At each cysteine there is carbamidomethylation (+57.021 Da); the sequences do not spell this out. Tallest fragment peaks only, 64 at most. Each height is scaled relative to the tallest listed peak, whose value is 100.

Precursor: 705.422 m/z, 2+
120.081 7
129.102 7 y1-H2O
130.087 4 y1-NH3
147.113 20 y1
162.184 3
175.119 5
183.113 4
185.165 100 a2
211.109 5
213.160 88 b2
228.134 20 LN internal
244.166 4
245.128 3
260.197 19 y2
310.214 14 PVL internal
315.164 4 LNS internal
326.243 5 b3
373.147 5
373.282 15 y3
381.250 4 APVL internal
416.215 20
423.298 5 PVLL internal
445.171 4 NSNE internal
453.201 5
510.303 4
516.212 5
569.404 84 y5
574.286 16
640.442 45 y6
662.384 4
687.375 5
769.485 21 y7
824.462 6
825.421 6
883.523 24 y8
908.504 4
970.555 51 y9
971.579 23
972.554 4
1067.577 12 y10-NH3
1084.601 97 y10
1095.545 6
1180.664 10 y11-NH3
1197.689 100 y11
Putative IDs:
- IVLNSNEAPVLLK - 0.99
Elemental formula: C64H112N16O19; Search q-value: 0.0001; Protein's organism: Trichoplusia ni; Observed mass: 1408.829 Da; Residues the ladder does not order: I1-V2, P9-V10

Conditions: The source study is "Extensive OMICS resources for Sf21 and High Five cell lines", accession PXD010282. The study covers Spodoptera frugiperda and Trichoplusia ni. Sample details: strain: High Five; material: cells; extract: tryptic peptides, high pH reversed-phase prefractionated; method: MaxQuant Andromeda peak list, HCD FTMS. Digestion protease: trypsin. Fragments with a clear isotope pattern were recalculated as singly charged ions.